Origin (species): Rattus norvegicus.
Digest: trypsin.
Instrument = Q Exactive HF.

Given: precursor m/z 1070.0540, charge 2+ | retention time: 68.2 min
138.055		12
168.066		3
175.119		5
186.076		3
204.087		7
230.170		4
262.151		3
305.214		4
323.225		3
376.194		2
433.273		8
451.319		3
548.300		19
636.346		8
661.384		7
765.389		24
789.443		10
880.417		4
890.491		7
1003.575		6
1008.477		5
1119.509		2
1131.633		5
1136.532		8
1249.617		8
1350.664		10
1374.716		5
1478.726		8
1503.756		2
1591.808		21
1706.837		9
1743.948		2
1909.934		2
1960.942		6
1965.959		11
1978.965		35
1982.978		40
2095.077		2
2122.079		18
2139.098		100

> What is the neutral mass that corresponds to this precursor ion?
The expression (m/z − 1.00728) × 2 evaluates to 2138.093 Da.

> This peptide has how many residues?
15 residues long.

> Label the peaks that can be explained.
175.119 (y1), 262.151 (y2), 305.214 (whole tag), 376.194 (y3), 433.273 (b1), 548.300 (b2), 636.346 (y5), 661.384 (b3), 765.389 (y6), 789.443 (b4), 880.417 (y7), 890.491 (b5), 1003.575 (b6), 1008.477 (y8), 1119.509 (y9-NH3), 1131.633 (b7), 1136.532 (y9), 1249.617 (y10), 1350.664 (y11), 1374.716 (b9), 1478.726 (y12), 1503.756 (b10), 1591.808 (y13), 1706.837 (y14), 2139.098 (p)

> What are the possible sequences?
[TMTpro]-QDLQTLQQDEFLNSR (prob. 0.99)

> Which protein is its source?
Aftiphilin (Aftph, A0A8I5ZX25), residues 316 to 330; number of other genes with the same peptide: 2.

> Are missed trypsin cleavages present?
No missed cleavages.